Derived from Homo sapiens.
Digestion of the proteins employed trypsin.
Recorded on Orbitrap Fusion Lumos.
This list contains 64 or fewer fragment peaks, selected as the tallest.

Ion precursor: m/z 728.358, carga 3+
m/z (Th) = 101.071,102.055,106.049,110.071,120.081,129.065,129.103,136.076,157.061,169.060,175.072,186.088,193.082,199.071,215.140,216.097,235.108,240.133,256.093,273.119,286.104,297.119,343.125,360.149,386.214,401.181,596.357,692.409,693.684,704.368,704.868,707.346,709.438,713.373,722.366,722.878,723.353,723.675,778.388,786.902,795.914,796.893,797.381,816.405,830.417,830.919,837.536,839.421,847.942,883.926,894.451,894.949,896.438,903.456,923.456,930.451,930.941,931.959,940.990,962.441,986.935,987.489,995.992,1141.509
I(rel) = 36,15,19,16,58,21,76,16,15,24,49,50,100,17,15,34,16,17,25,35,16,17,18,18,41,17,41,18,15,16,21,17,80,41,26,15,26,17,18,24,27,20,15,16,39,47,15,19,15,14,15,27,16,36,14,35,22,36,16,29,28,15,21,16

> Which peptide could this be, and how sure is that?
* QTRPILKEQ[Deamidated]SSSSFSQGQSS - 85%
* something else - 15%

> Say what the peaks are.
y1	106.049
y2	193.082
b3	386.214
b5	596.357
b6	709.438
b7	837.536
b13²⁺	722.366
b14²⁺	795.914
b15²⁺	839.421
b16²⁺	903.456
b17²⁺	931.959
b18²⁺	995.992
y2-H2O	175.072
y4-H2O	360.149
b6-NH3	692.409
b13-H2O²⁺	713.373
b14-H2O²⁺	786.902
b15-H2O²⁺	830.417
b15-NH3²⁺	830.919
b16-H2O²⁺	894.451
b16-NH3²⁺	894.949
b17-NH3²⁺	923.456
b18-NH3²⁺	987.489
a1	101.071
internal QG	186.088
internal SQ	216.097
internal SF	235.108
internal SQG	273.119
internal SQGQ	401.181
Imm-E	102.055
Imm-F	120.081